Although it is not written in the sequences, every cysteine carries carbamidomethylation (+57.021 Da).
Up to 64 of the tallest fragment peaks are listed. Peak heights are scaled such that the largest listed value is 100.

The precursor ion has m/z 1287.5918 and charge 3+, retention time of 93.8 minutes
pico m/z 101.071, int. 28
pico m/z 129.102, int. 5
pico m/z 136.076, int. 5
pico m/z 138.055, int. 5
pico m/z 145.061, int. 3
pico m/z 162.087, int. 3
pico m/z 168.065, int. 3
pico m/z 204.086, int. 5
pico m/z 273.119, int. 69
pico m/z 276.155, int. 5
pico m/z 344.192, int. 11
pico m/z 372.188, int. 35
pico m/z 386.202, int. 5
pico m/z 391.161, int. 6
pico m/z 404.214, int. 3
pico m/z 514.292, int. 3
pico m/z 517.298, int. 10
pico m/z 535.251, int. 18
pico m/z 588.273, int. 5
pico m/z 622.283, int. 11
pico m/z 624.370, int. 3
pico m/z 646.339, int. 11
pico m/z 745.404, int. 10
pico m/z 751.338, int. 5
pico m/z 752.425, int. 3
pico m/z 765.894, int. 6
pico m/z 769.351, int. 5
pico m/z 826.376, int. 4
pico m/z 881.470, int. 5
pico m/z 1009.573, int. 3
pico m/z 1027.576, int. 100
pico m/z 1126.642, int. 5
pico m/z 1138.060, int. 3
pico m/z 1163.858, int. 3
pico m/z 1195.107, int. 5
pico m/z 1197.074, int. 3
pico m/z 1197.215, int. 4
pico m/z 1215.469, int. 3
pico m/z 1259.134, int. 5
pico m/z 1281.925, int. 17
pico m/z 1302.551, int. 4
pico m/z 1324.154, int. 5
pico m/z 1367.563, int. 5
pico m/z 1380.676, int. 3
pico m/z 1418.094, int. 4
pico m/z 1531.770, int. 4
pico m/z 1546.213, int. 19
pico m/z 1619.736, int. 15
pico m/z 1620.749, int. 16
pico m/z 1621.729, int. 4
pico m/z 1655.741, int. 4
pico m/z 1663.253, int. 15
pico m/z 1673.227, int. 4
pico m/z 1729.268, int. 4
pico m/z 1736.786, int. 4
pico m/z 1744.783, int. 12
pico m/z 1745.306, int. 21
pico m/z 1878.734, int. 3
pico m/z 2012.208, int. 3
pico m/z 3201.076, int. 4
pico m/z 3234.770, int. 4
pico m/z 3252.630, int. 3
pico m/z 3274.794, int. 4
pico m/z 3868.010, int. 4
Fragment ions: 276.155 [y2] | 404.214 [y3] | 517.298 [y4] | 646.339 [y5] | 745.404 [y6] | 1027.576 [y9] | 514.292 [y9++] | 1126.642 [y10] | 765.894 [y14++] | 1138.060 [y21++] | 1380.676 [y26++] | 1546.213 [y29++] | 1619.736 [y30++] | 1663.253 [y31++] | 1744.783 [y32++] | 145.061 [b2] | 273.119 [b3] | 372.188 [b4] | 535.251 [b5] | 622.283 [b6] | 769.351 [b7] | 826.376 [b8] | 1215.469 [b11] | 1367.563 [b26++] | 129.102 [y1-H2O] | 386.202 [y3-H2O] | 1009.573 [y9-H2O] | 751.338 [b7-H2O] | 344.192 [a4] | 624.370 [internal-PGKVEL] | 101.071 [Q immonium] | 136.076 [Y immonium]
Proposed peptide: SGQVYSFGCNDEGALGRDTSVEGSEMVPGKVELQEK isolated at M+1
How sure: 90%
PTMs: only the fixed ones; Elemental formula: C161H255N45O61S2; Theoretical neutral mass: 3858.7676 Da; Share of listed intensity explained: 72%; Protein match: Regulator of chromosome condensation (RCC1, P18754); Taxon: Homo sapiens; Observed mass: 3859.754 Da (M+1 peak); Order not shown by the fragments: S1-G2, C9-N10, E12-L15, G16-E22, G23-M26, P28-K30, E35-K36

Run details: Sample species: Homo sapiens. The sample: method: strong cation exchange fractionation; extract: strong cation exchange peptide fraction; fraction: SCX fraction 5. Digestion: trypsin. The fragmentation method was HCD.